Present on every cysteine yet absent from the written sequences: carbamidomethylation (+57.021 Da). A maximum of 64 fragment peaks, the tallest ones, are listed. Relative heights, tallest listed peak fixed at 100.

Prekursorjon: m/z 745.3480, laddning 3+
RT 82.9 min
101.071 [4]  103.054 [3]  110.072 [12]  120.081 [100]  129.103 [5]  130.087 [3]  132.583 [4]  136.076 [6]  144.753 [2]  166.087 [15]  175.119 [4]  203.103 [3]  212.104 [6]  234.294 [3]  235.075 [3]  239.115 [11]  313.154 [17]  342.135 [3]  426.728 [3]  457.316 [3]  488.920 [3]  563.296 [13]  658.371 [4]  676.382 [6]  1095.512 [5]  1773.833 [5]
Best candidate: HTGPGILSM(+15.99)ANAGPNTNGSQFF
How sure: 0.90
Molecular formula: C96H144N28O32S
Calculated mass: 2233.0222 Da
Precursor error: -0.0 ppm
Bond coverage: 6 of 21
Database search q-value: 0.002
Protein's organism: Mus musculus
Neutral mass: 2233.022 Da
Specificity: one end was not made by the enzyme
Interpreted peaks: 101.071 imm Q; 110.072 imm H; 120.081 imm F; 166.087 y1; 212.104 internal-PN; 235.075 internal-SM(+15.99); 239.115 b2; 313.154 y2; 563.296 b6; 658.371 b7-H2O; 676.382 b7; 1095.512 b11

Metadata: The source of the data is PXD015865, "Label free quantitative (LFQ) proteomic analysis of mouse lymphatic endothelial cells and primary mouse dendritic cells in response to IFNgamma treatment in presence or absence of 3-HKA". The sample material stems from Mus musculus. Sample details: extract: total cell lysate, 1D gel bands. The proteins had been digested by trypsin. Which instrument? Q Exactive.